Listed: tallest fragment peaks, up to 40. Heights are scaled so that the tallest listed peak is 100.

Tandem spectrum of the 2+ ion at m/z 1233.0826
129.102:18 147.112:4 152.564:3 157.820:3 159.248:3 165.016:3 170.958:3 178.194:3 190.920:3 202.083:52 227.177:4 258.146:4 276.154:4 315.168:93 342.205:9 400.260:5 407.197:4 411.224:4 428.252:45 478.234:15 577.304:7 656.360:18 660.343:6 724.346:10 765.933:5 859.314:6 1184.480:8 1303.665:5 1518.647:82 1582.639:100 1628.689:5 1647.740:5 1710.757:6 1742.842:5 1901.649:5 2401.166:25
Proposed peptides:
1. SNIILDVKPWDDETDM[+15.9949]VAMEK, probability 99%
Formula: C106H169N25O38S2
Monoisotopic mass: 2464.1502 Da
Share of listed intensity explained: 86%
Bonds covered: 13 of 20
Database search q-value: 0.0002
Protein: Probable elongation factor 1-delta isoform X1 (LOC113496314, A0A7E5VSF0)
Position in protein: 186-206
Taxon: Trichoplusia ni
Assigned peaks:
129.10 y1-H2O
147.11 y1
202.08 b2
227.18 II internal
258.15 y2-H2O
276.15 y2
315.17 b3
342.21 ILD internal
400.26 a4
407.20 y3
411.22 b4-NH3
428.25 b4
478.23 y4
577.30 y5
656.36 b6
660.34 y6-CH4SO
724.35 y6
1184.48 y10
1518.65 y13-CH4SO
1582.64 y13
1710.76 y14

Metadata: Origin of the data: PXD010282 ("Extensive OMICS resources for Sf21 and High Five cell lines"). Species listed for the study: Spodoptera frugiperda and Trichoplusia ni. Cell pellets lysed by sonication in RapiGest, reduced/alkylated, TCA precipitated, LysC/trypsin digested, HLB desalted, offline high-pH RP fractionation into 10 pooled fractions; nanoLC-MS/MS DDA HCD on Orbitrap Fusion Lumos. Proteolytic enzyme: trypsin. The peak lists were processed by MaxQuant, which moves fragments of known charge to their 1+ m/z.